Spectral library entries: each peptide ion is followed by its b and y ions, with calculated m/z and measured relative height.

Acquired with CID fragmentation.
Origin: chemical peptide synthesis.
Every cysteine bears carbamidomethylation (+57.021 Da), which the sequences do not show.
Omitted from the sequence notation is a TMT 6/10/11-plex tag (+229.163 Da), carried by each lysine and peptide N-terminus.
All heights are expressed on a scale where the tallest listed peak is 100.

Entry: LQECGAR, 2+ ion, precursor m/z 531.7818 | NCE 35
  [175.12,18%] = y1
  [232.11,1%] = y4^2
  [246.16,2%] = y2
  [303.18,6%] = y3
  [343.25,34%] = b1
  [360.66,3%] = y6^2
  [463.21,100%] = y4
  [471.31,41%] = b2
  [592.25,14%] = y5
  [600.36,99%] = b3
  [720.31,57%] = y6
  [760.39,23%] = b4
  [817.41,34%] = b5
  [888.44,62%] = b6

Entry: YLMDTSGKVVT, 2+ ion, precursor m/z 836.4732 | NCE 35
  [393.23,17%] = b1
  [506.32,17%] = b2
  [637.36,14%] = b3
  [675.46,3%] = y4
  [677.88,43%] = b8^2
  [727.41,79%] = b9^2
  [732.48,7%] = y5
  [752.39,68%] = b4
  [776.94,100%] = b10^2
  [819.51,7%] = y6
  [853.43,5%] = b5
  [920.56,51%] = y7
  [940.46,5%] = b6
  [997.49,2%] = b7
  [1035.59,15%] = y8
  [1166.63,17%] = y9
  [1279.71,15%] = y10

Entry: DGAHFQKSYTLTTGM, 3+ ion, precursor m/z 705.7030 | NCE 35
  [305.66,10%] = b4^2
  [308.13,12%] = y3
  [345.20,19%] = b1
  [379.20,7%] = b5^2
  [409.18,10%] = y4
  [443.22,21%] = b6^2
  [473.26,10%] = b3
  [522.26,10%] = y5
  [610.31,33%] = b4
  [615.83,2%] = y9^2
  [621.85,83%] = b7^2
  [623.31,43%] = y6
  [665.37,33%] = b8^2
  [679.86,36%] = y10^2
  [746.90,62%] = b9^2
  [753.40,5%] = y11^2
  [757.38,5%] = b5
  [786.37,7%] = y7
  [797.42,29%] = b10^2
  [821.93,14%] = y12^2
  [853.97,100%] = b11^2
  [857.45,5%] = y13^2
  [873.40,5%] = y8
  [885.44,12%] = b6
  [904.49,50%] = b12^2
  [983.53,21%] = b14^2
  [1358.72,2%] = y10

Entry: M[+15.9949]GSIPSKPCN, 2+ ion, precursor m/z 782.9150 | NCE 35
  [293.09,2%] = y2
  [377.21,5%] = b1
  [390.14,12%] = y3
  [434.23,2%] = b2
  [521.26,14%] = b3
  [588.35,38%] = b7^2
  [634.34,47%] = b4
  [636.87,3%] = b8^2
  [716.89,18%] = b9^2
  [731.40,5%] = b5
  [747.40,11%] = y4
  [818.43,3%] = b6
  [834.43,5%] = y5
  [931.49,100%] = y6
  [1044.57,8%] = y7
  [1131.60,3%] = y8
  [1175.69,14%] = b7
  [1188.62,12%] = y9
  [1272.74,2%] = b8

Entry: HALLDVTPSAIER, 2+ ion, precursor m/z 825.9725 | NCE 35
  [304.16,1%] = y2
  [367.23,30%] = b1
  [417.25,2%] = y3
  [438.27,34%] = b2
  [488.28,3%] = y4
  [490.29,5%] = b7^2
  [551.35,45%] = b3
  [575.31,1%] = y5
  [617.85,1%] = b10^2
  [664.43,28%] = b4
  [672.37,27%] = y6
  [674.40,2%] = b11^2
  [738.92,2%] = b12^2
  [773.42,24%] = y7
  [779.46,99%] = b5
  [872.48,100%] = y8
  [878.53,21%] = b6
  [979.58,22%] = b7
  [987.51,39%] = y9
  [1076.63,1%] = b8
  [1100.59,38%] = y10
  [1163.66,1%] = b9
  [1213.68,30%] = y11
  [1234.70,3%] = b10
  [1284.72,38%] = y12
  [1347.78,2%] = b11
  [1476.83,9%] = b12

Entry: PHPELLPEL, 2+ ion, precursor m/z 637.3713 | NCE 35
  [261.14,1%] = y2
  [345.69,2%] = b4^2
  [358.20,56%] = y3
  [402.23,10%] = b5^2
  [458.78,14%] = b6^2
  [464.28,8%] = b2
  [471.28,6%] = y4
  [507.30,5%] = b7^2
  [571.82,27%] = b8^2
  [584.37,2%] = y5
  [690.38,4%] = b4
  [803.46,10%] = b5
  [810.46,4%] = y7
  [916.55,100%] = b6

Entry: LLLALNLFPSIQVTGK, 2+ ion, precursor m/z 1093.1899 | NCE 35
  [343.25,5%] = b1
  [376.28,8%] = y1
  [433.30,6%] = y2
  [456.34,13%] = b2
  [529.82,2%] = y8^2
  [534.34,10%] = y3
  [569.42,18%] = b3
  [633.41,5%] = y4
  [640.46,33%] = b4
  [659.90,2%] = y10^2
  [716.92,1%] = y11^2
  [753.54,24%] = b5
  [761.47,10%] = y5
  [773.46,2%] = y12^2
  [865.52,1%] = y14^2
  [867.59,34%] = b6
  [874.56,4%] = y6
  [961.59,8%] = y7
  [980.67,63%] = b7
  [1058.64,100%] = y8
  [1127.74,61%] = b8
  [1205.71,57%] = y9
  [1311.82,2%] = b10
  [1318.79,14%] = y10
  [1424.91,3%] = b11
  [1432.84,25%] = y11
  [1545.92,22%] = y12
  [1552.97,3%] = b12
  [1616.96,13%] = y13
  [1652.03,3%] = b13
  [1730.04,7%] = y14
  [1753.08,3%] = b14
  [1810.10,3%] = b15
  [1843.13,4%] = y15

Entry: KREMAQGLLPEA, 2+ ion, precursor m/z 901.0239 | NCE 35
  [316.15,5%] = y3
  [429.23,2%] = y4
  [587.43,3%] = b1
  [601.86,5%] = b6^2
  [630.37,17%] = b7^2
  [686.91,63%] = b8^2
  [743.53,100%] = b2
  [791.98,7%] = b10^2
  [856.50,41%] = b11^2
  [872.57,4%] = b3
  [1074.65,2%] = b5
  [1202.71,2%] = b6
  [1214.62,1%] = y11
  [1372.81,4%] = b8
  [1485.90,13%] = b9

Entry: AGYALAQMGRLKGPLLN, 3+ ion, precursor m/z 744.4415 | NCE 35
  [301.21,15%] = b1
  [358.23,11%] = b2
  [359.23,4%] = y3
  [456.28,6%] = y4
  [492.33,2%] = y7^2
  [513.30,8%] = y5
  [521.29,28%] = b3
  [570.38,4%] = y8^2
  [592.33,58%] = b4
  [598.89,15%] = y9^2
  [624.84,38%] = b10^2
  [664.41,11%] = y10^2
  [681.38,19%] = b11^2
  [705.41,53%] = b5
  [728.44,9%] = y11^2
  [763.96,11%] = y12^2
  [776.45,30%] = b6
  [820.50,8%] = y13^2
  [856.02,21%] = y14^2
  [860.01,36%] = b12^2
  [870.56,15%] = y6
  [888.52,19%] = b13^2
  [904.51,36%] = b7
  [937.05,6%] = b14^2
  [937.55,15%] = y15^2
  [966.06,15%] = y16^2
  [983.65,11%] = y7
  [993.59,100%] = b15^2
  [1035.55,13%] = b8
  [1050.13,6%] = b16^2
  [1092.57,8%] = b9
  [1196.77,4%] = y9
  [1248.67,2%] = b10
  [1361.76,4%] = b11